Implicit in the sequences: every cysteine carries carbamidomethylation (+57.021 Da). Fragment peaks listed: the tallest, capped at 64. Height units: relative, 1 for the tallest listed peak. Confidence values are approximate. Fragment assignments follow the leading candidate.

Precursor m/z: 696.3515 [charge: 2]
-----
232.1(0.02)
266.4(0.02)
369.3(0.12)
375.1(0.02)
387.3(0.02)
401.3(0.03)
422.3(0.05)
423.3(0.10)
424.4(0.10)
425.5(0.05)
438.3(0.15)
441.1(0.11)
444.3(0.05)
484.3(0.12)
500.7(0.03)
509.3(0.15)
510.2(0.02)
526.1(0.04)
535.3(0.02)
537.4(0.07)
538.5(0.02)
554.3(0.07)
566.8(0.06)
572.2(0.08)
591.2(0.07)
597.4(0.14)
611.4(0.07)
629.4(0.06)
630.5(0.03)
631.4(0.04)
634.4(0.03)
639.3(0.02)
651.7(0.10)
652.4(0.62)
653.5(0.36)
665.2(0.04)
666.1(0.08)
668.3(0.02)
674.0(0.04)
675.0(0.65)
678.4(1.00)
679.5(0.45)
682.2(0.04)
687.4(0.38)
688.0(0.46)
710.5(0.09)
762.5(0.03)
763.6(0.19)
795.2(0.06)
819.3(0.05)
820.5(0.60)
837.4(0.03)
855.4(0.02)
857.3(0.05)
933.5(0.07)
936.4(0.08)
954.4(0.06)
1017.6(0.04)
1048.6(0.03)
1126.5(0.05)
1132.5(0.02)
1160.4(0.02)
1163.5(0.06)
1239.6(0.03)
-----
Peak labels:
y2 +IK(+6) 266.4
y4 +GD 438.3
y5 +V 537.4
y7 +PE 763.6
y8 +G 820.5
y9 +L 933.5
y10 +D 1048.6
y11 +D 1163.5
b5 572.2
b6 +G 629.4
b8 +PE 855.4
b9 +V 954.4
b11 +GD 1126.5
b12 +I 1239.6
b4-H2O 441.1
b5-H2O 554.3
b6-H2O 611.4
b8-H2O 837.4
b9-H2O 936.4
precursor-H2O++ 687.4
y5 13C 538.5
b6 13C 630.5
Proposed sequence: EVDDLGPEVGDIK(+6) [confident, 99%]
Modified residues: a heavy SILAC label on K13 | Precursor error: -2.8 ppm | Backbone bonds with an ion: 9 of 12 | Source protein: ATP-dependent RNA helicase DHX15 (Dhx15, O35286) | Protein's organism: Mus musculus | Residues whose order the peaks leave open: E1-V2, P7-E8, G10-D11

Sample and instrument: Sample: Mus musculus. Sample details: strain: TtT/GF; material: cultured cells; silac mix: vehicle (light) and TGFβ (heavy); fraction: fraction 1. The enzyme used for digestion was trypsin. Spectra were acquired on LTQ Orbitrap. Fragment tolerance: 0.5 m/z.